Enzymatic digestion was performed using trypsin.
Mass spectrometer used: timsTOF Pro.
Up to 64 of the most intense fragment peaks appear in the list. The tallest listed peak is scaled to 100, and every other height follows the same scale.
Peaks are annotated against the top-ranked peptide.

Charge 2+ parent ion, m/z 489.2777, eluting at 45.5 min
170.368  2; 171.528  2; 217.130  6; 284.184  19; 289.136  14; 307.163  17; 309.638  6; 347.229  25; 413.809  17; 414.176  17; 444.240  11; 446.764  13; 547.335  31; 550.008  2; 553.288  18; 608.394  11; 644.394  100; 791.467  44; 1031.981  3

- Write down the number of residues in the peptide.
  Peptide length = 8 residues.

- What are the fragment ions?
  y3 347.229; y5 547.335; y6 644.394; y7 791.467

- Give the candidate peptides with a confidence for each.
  WFPSLSLK
Estimated probability: 99%
Competing matches: n/a